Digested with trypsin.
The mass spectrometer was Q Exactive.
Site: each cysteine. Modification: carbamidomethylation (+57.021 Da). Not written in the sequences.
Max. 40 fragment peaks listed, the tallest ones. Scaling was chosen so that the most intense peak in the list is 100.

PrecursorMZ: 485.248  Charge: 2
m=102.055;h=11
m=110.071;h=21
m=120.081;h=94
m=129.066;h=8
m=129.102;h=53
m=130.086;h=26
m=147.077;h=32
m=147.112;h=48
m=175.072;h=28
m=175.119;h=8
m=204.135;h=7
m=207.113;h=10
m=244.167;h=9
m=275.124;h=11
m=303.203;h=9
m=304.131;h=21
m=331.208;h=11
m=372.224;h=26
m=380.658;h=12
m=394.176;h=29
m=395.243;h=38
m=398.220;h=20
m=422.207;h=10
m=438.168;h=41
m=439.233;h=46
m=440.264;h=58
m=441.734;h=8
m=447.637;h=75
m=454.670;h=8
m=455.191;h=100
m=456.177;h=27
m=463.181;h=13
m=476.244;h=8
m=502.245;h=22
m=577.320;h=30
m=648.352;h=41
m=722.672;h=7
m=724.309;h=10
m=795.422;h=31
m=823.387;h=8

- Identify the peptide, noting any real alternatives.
  SSFAHHGVK [0.99]

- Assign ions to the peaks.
  120.081  imm F
440.264  y4
129.102  y1-H2O
147.112  y1
648.352  y6
147.077  a2
795.422  y7
577.320  y5
175.072  b2
130.086  y1-NH3
304.131  b3-H2O
110.071  imm H
398.220  y7^2
275.124  HH internal
724.309  b7
303.203  y3
441.734  y8^2
476.244  precursor-H2O^2
823.387  b8

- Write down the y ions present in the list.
  y1, y3, y4, y5, y6, y7 and y8.

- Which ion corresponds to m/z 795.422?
  mz=795.422; ion=y7; description=the last 7 residues (FAHHGVK), charge 1+

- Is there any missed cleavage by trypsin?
  No.